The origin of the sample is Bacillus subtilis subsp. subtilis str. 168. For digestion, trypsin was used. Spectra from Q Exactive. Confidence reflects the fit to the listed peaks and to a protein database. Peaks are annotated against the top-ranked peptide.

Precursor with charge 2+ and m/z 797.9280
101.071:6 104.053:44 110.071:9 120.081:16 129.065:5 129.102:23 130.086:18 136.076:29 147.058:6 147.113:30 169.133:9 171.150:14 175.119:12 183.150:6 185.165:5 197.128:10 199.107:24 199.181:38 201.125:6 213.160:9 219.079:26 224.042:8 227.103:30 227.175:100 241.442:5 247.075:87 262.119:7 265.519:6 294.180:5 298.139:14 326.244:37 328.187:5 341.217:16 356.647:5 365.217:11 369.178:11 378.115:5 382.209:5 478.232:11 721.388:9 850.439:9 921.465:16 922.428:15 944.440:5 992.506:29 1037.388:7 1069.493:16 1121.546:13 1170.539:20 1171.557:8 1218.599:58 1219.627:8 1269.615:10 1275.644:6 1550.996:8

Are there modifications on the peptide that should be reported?
Negative.

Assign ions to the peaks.
y1 +K = 147.113, y4 +AEM = 478.232, y9 = 922.428, y10 +F = 1069.493, y11 +T = 1170.539, y12 +V = 1269.615, b2 +LL = 227.175, b3 +V = 326.244, y1-H2O = 129.102, y1-NH3 = 130.086, a2 = 199.181, imm(M) = 104.053, imm(F) = 120.081

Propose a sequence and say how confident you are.
LLVVTFTNASAAEMK
Conf.: 99%